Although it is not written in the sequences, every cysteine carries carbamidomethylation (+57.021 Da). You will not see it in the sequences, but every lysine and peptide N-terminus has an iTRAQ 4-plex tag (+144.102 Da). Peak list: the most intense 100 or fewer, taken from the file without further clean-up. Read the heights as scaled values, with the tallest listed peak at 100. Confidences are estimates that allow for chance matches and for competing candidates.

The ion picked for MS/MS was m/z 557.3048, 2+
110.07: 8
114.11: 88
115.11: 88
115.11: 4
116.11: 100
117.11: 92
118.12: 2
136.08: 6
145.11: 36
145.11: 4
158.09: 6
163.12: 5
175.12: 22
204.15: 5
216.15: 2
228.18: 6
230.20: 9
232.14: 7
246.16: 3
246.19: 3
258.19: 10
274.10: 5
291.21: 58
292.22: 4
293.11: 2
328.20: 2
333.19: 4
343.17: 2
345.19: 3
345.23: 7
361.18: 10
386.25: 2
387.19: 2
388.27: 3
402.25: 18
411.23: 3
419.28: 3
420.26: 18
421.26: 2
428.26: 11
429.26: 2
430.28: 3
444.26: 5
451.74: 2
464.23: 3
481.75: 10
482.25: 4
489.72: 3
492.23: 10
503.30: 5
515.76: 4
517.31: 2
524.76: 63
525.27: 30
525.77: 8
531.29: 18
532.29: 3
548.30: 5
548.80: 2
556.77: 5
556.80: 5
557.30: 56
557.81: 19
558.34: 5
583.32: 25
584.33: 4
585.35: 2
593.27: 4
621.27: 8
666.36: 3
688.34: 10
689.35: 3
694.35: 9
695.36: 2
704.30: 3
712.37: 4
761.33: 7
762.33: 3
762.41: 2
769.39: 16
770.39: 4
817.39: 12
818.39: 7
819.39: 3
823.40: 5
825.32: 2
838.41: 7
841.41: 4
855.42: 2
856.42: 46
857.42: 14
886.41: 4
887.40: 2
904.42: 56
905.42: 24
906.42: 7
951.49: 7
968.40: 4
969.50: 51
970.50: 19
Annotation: 291.21 y1, 420.26 y2, 583.32 y3, 712.37 y4, 769.39 y5, 856.42 y6, 258.19 b1, 345.23 b2, 402.25 b3, 531.29 b4, 694.35 b5, 823.40 b6, 838.41 y6-H2O, 230.20 a1, 503.30 a4, 666.36 a5, 548.30 precursor-H2O 2+, 557.30 precursor 2+, 274.10 internal-SGE, 136.08 immonium Y, 145.11 intact tag, 114.11 tag reporter, 115.11 tag reporter, 115.11 tag reporter, 116.11 tag reporter, 117.11 tag reporter, 118.12 tag reporter isotope, 292.22 y1 isotope, 421.26 y2 isotope, 532.29 b4 isotope, 548.80 precursor-H2O 2+ isotope, 557.81 precursor 2+ isotope, 584.33 y3 isotope, 695.36 b5 isotope, 770.39 y5 isotope, 857.42 y6 isotope
Interpretation: LSGEYEK
Assignment confidence: 95%
Modifications: only the fixed ones
Formula: C44[13C]6H80N10[15N]2O16
Theoretical neutral mass: 1112.5957 Da
Precursor mass error: -0.6 ppm
Matched intensity: 60%
Bonds covered: 6 of 6
Observed mass: 1112.595 Da
Stretches of unproven order: none

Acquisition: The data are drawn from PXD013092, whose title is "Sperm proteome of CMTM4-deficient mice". The sample was taken from Mus musculus. Experimental condition: material: sperm; itraq mix: Cmtm4 knockout and wild type. Digestion protease: trypsin. The mass spectrometer used for acquisition was Q Exactive.